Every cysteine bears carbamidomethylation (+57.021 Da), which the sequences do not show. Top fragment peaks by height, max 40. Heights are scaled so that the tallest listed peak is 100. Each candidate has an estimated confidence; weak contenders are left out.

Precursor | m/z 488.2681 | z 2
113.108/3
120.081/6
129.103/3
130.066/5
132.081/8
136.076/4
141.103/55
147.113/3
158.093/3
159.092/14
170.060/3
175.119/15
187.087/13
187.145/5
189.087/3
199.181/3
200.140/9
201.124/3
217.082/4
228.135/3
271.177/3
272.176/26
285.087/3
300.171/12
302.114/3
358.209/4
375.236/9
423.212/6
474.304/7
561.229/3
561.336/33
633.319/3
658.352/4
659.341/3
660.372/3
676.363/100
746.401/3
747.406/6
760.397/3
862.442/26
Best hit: LWDSVSLR
ID confidence: confident
Modifications: none; Bond coverage: 6 of 7; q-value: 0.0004; Protein: Nesprin-1-like (LOC116308019, A0A6P8J3K3); Protein positions: 7548-7555; Order taken from the database: S6-L7
Assigned peaks: 158.09 (y1-NH3), 159.09 (imm W), 175.12 (y1), 201.12 (int(SL)), 271.18 (y2-NH3), 272.18 (a2), 300.17 (b2), 302.11 (int(WD)), 358.21 (y3-NH3), 375.24 (y3), 423.21 (y7-NH3++), 474.30 (y4), 561.34 (y5), 658.35 (y6-H2O), 659.34 (y6-NH3), 676.36 (y6), 862.44 (y7)

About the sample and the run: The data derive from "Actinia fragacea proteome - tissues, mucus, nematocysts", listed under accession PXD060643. The sample under study is from Actinia fragacea. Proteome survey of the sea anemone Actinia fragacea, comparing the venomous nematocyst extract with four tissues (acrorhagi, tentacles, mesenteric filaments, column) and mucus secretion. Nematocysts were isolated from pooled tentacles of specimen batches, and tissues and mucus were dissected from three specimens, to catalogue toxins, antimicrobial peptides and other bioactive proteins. Sample details: extract: SDT buffer protein extract, trypsin digest. The digesting enzyme was trypsin. Fragment spectra were generated by HCD and measured on Q Exactive HF.